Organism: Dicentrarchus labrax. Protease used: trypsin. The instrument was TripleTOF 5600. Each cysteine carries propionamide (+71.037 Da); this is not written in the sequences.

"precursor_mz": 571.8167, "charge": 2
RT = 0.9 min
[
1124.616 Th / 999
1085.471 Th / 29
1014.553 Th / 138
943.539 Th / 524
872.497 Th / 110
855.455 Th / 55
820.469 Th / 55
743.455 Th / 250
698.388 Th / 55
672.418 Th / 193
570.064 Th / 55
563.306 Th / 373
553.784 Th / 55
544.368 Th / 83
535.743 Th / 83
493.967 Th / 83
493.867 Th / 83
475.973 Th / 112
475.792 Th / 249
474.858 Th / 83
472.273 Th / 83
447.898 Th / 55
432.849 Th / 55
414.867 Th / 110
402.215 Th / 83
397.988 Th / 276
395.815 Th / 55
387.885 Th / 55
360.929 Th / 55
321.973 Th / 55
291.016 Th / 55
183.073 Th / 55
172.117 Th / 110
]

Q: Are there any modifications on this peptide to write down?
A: No, none.

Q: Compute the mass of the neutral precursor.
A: Taking the proton mass 1.00728 off the m/z and then multiplying by 2 gives 1141.619 Da.

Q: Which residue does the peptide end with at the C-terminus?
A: The residue is arginine (R).

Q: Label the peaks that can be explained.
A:
- 672.418: y5
- 743.455: y6
- 872.497: y7
- 943.539: y8
- 472.273: y8++
- 563.306: parent-NH3++

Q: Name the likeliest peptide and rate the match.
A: QAAEAQKQLR, 99%

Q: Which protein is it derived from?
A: Myosin-7B (LOC127361202, A0A8P4GME8), residues 1641 to 1650; the same sequence is also encoded elsewhere (other genes: 20).